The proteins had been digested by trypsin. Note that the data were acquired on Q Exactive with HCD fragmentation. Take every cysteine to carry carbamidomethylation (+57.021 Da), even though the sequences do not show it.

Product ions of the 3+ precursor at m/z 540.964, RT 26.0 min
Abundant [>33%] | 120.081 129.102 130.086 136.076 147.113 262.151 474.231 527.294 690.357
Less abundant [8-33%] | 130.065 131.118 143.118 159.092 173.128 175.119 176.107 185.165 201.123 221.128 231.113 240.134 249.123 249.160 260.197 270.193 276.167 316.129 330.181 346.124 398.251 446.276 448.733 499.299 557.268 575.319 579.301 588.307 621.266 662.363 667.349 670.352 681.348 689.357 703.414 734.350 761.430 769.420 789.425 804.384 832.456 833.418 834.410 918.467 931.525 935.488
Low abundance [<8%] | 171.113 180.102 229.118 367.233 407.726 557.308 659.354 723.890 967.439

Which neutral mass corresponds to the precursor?
1619.870 Da, i.e. (m/z − 1.00728) × 3.

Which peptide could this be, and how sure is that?
RLQQ[Deamidated]YVEKEWIK 0.95

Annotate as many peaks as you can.
129.102 (y(1)-H2O); 130.086 (y(1)-NH3); 136.076 (imm. Y); 147.113 (y(1)); 159.092 (imm. W); 201.123 (internal-VE-CO); 229.118 (internal-VE); 260.197 (y(2)); 270.193 (b(2)); 316.129 (internal-EW); 398.251 (b(3)); 407.726 (y(6)-H2O²⁺); 446.276 (y(3)); 499.299 (a(4)); 527.294 (b(4)); 557.308 (y(4)-H2O); 575.319 (y(4)); 579.301 (b(9)-H2O²⁺); 588.307 (b(9)²⁺); 662.363 (a(5)); 667.349 (y(10)-H2O²⁺); 681.348 (b(10)²⁺); 690.357 (b(5)); 703.414 (y(5)); 723.890 (y(11)-H2O²⁺); 761.430 (a(6)); 789.425 (b(6)); 832.456 (y(6)); 918.467 (b(7)); 931.525 (y(7))

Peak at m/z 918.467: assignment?
For m/z 918.467, the assignment is b(7): the first 7 residues (RLQQYVE), charge 1+.

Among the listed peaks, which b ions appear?
b2, b3, b4, b5, b6, b7, b9 and b10.